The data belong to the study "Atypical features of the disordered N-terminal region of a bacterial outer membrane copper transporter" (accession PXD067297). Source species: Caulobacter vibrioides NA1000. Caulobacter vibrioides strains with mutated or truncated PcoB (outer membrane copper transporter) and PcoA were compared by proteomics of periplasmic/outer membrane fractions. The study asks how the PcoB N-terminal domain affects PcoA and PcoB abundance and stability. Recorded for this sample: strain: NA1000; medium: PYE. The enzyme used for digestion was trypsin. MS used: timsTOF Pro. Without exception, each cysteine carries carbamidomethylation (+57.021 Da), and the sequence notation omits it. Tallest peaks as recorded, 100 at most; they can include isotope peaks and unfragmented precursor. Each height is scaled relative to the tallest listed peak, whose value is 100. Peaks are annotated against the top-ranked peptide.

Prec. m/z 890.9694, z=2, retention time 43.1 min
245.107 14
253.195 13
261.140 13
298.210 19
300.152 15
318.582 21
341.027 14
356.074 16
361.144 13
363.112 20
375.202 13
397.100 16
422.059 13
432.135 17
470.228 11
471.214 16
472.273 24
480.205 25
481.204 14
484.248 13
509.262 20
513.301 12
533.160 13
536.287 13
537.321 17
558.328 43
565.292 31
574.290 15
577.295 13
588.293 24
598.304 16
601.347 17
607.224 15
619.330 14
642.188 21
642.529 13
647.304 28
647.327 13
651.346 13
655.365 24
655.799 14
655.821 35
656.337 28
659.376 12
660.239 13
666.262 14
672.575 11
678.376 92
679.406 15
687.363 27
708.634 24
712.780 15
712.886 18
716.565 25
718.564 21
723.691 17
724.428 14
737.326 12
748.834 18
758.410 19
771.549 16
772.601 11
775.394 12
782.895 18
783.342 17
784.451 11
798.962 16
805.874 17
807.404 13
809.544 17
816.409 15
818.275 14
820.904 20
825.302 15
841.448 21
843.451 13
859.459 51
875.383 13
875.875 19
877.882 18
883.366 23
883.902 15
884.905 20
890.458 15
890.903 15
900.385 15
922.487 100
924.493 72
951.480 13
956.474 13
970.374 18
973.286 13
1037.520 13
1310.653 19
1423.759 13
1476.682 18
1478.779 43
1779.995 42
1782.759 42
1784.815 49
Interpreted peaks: 472.27 [b5]; 687.36 [b8]; 758.41 [b9]; 841.45 [b10-18]; 859.46 [b10]; 922.49 [y9]; 1310.65 [b15]; 1423.76 [b16]
Peptide matches:
#1 SAVLTGSAATPPEGAILPE (0.70)
#2 anything else (0.30)
Observed mass: 1779.924 Da